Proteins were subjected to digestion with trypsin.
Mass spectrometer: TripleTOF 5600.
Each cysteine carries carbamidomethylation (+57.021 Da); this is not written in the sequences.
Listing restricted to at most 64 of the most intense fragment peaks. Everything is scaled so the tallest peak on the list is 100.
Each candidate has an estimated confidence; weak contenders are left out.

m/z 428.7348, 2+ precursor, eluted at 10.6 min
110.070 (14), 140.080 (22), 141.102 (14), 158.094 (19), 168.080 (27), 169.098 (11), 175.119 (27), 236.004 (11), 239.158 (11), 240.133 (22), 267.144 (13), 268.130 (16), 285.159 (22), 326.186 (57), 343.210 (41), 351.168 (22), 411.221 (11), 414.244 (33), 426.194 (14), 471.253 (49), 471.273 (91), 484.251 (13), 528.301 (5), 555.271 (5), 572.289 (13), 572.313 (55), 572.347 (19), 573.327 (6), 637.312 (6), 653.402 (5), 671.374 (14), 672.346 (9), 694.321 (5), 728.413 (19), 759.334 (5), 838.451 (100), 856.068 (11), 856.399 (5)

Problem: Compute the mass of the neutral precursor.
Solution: First m/z − 1.00728, then × 2: 855.455 Da.

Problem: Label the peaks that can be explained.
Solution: 175.12 is y1+ | 343.21 is y3+ | 414.24 is y4+ | 471.27 is y5+ | 572.31 is y6+ | 671.37 is y7+ | 728.41 is y8+ | 285.16 is b3+ | 326.19 is y3-NH3+ | 168.08 is b2-H2O+ | 267.14 is b3-H2O+ | 268.13 is b3-NH3+ | 426.19 is b5-NH3+ | 158.09 is a2+ | 141.10 is int(AP-CO) | 169.10 is int(AP) | 240.13 is int(APA)

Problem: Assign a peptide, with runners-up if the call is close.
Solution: QGVTGAPAR
Estimated confidence: confident
Lower-ranked matches: none in contention

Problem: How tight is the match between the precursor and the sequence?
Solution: Calculated m/z: 428.7354; error: -1.4 ppm.

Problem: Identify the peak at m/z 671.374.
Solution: m/z 671.374 is labelled y7+, which refers to the last 7 residues (VTGAPAR), charge 1+.

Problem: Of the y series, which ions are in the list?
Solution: y1, y3, y4, y5, y6, y7 and y8.